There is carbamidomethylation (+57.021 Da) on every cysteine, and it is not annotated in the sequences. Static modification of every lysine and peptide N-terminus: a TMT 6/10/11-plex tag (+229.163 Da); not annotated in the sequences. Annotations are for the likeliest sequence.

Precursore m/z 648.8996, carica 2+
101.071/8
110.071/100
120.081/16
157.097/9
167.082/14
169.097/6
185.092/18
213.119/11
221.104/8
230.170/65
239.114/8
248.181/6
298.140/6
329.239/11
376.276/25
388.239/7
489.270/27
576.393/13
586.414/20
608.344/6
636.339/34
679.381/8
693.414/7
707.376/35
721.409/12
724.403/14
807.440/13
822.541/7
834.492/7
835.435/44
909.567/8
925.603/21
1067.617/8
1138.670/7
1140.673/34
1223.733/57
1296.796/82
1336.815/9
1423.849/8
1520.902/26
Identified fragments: 230.170 tag ion, 376.276 y1, 388.239 b2, 576.393 y3, 693.414 a5, 721.409 b5, 834.492 b6, 909.567 y6, 1296.796 parent
Proposed peptide: GTYGILSK (90%)
Modifications: only the fixed ones
Theoretical neutral mass: 1295.7855 Da
Error: -0.6 ppm
Cleavages seen: 4 of 7
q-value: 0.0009
Source protein: Golgin subfamily A member 3 (GOLGA3, Q08378)
Protein positions: 327-334
Organism: Homo sapiens
Neutral mass: 1295.785 Da

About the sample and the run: Organism of origin: Homo sapiens. Experimental condition: material: esophageal biopsy; multiplexed: Barrett's esophagus, paired adjacent normal and non-Barrett's control biopsies. The digest was prepared with trypsin. The peptides were measured on Q Exactive HF-X. The peak lists were processed by MaxQuant, which moves fragments of known charge to their 1+ m/z.